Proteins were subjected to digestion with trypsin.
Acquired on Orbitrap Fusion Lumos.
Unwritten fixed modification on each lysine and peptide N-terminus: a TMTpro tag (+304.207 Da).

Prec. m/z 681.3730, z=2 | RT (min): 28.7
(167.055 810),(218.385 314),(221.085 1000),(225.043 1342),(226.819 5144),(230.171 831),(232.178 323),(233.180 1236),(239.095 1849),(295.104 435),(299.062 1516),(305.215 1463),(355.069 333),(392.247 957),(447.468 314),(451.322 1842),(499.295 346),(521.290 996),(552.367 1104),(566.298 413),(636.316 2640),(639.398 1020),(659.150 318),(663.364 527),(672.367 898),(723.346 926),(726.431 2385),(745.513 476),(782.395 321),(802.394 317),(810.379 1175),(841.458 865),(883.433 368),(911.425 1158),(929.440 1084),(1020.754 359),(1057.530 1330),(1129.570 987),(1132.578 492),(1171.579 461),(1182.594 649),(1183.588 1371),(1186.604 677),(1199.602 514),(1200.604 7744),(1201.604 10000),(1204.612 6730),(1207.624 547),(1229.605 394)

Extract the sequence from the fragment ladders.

The precursor at m/z 681.3730 with charge 2+ has a neutral mass of 1360.731 Da.

Starting from water plus a proton (19.018), the y series reads from the C-terminus:
y1 451.322: +432.304 = K(+304.21)
y2 552.367: +101.045 = T
y3 639.398: +87.031 = S
y4 726.431: +87.033 = S
y5 841.458: +115.027 = D
Remaining mass between the last y ion and MH+: 520.28 = possibly C + L/I, or D + T, or E + S, after taking off the terminal +304.21 (order not shown)

The b ions, taken from the N-terminus, build up from a proton (1.007):
b1 392.247: +391.240 = S with the terminal +304.21
b2 521.290: +129.043 = E
b3 636.316: +115.026 = D
b4 723.346: +87.030 = S
b5 810.379: +87.033 = S
b6 911.425: +101.046 = T
Interval from the last b ion to the full peptide (MH+ less H2O): 432.30 = K(+304.21)

The peptide comes out as SEDSSTK, calculated mass 1360.733 Da.

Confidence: 99%
Annotated peaks:
- intact tag, 305.215
- b1, 392.247
- y1, 451.322
- b2, 521.290
- y2, 552.367
- b3, 636.316
- y3, 639.398
- parent-H2O 2+, 672.367
- b4, 723.346
- y4, 726.431
- b5, 810.379
- y5, 841.458
- a6, 883.433
- b6, 911.425